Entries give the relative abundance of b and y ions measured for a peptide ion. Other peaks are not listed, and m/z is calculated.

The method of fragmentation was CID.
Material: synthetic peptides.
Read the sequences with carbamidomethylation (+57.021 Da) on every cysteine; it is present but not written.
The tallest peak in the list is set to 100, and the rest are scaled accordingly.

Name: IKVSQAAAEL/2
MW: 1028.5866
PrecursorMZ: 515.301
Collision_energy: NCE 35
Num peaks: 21
242.186 27 b2
261.145 17 y2
314.195 6 b6^2
332.182 26 y3
341.255 11 b3
349.713 2 b7^2
385.232 12 b8^2
403.219 14 y4
428.287 15 b4
449.753 100 b9^2
458.759 2 y9^2
474.256 30 y5
556.345 30 b5
602.314 12 y6
627.382 33 b6
689.346 11 y7
698.420 85 b7
769.457 92 b8
788.415 51 y8
898.499 87 b9
916.510 6 y9

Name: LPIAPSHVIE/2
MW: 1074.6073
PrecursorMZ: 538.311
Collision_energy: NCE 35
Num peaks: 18
211.144 14 b2
261.145 19 y2
324.228 10 b3
341.182 5 y6^2
358.708 10 b7^2
395.265 24 b4
408.242 100 b8^2
433.243 24 y8^2
464.784 90 b9^2
481.769 86 y9^2
492.318 24 b5
681.357 48 y6
716.409 10 b7
752.394 33 y7
815.477 33 b8
865.478 19 y8
928.561 10 b9
962.531 5 y9

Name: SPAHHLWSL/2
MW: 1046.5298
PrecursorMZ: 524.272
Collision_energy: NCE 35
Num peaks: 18
185.092 3 b2
219.134 38 y2
256.129 3 b3
322.169 2 b6^2
393.188 11 b4
396.711 1 y6^2
405.213 25 y3
415.209 98 b7^2
432.230 13 y7^2
458.725 100 b8^2
480.756 15 y8^2
530.247 3 b5
643.331 46 b6
655.356 6 y5
792.415 8 y6
829.410 66 b7
863.452 6 y7
916.442 4 b8

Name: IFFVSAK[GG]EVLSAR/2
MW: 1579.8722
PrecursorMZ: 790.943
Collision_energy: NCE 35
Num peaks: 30
246.156 3 y2
261.160 14 b2
333.188 44 y3
408.228 28 b3
446.272 35 y4
458.764 3 y7^2
494.283 3 y8^2
507.297 8 b4
537.799 12 y9^2
545.341 19 y5
587.333 13 y10^2
594.329 2 b5
624.853 3 b10^2
660.867 61 y11^2
665.366 7 b6
668.369 2 b11^2
674.383 33 y6
703.888 2 b12^2
734.401 56 y12^2
907.504 11 b7
916.521 34 y7
987.558 31 y8
1036.546 7 b8
1074.590 100 y9
1135.615 22 b9
1173.659 24 y10
1248.699 41 b10
1320.727 12 y11
1335.731 7 b11
1406.768 8 b12

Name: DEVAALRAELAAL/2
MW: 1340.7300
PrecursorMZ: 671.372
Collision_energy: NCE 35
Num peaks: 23
203.139 2 y2
274.176 3 y3
344.145 1 b3
387.260 5 y4
486.219 2 b5
516.303 1 y5
534.788 7 b10^2
549.338 8 y11^2
570.306 48 b11^2
587.340 2 y6
599.304 3 b6
605.825 100 b12^2
743.441 4 y7
755.405 4 b7
826.442 3 b8
856.525 3 y8
927.562 2 y9
955.484 13 b9
998.599 2 y10
1068.568 12 b10
1097.668 3 y11
1139.605 14 b11
1210.643 2 b12

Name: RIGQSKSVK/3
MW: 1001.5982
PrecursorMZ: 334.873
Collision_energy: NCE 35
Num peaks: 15
147.113 86 y1
246.181 7 y2
270.192 36 b2
271.656 36 b5^2
274.674 21 y5^2
327.214 64 b3
367.214 14 y7^2
379.219 57 b7^2
423.756 29 y8^2
428.754 100 b8^2
455.272 71 b4
461.308 29 y4
542.305 43 b5
548.340 36 y5
670.399 21 b6

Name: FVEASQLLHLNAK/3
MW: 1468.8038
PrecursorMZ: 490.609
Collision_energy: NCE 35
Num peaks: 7
247.144 9 b2
376.187 2 b3
512.301 3 y9^2
513.274 2 b9^2
547.819 11 y10^2
612.341 100 y11^2
662.314 6 b6

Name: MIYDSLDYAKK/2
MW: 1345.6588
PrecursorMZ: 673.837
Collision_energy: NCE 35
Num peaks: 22
245.132 18 b2
275.208 3 y2
346.245 3 y3
408.195 5 b3
412.729 5 y7^2
470.243 2 y8^2
509.308 29 y4
523.222 10 b4
551.774 84 y9^2
608.316 17 y10^2
610.254 5 b5
624.335 15 y5
723.338 3 b6
737.419 11 y6
824.451 35 y7
838.365 11 b7
939.478 36 y8
1001.428 1 b8
1072.466 4 b9
1102.542 100 y9
1200.561 2 b10
1215.626 4 y10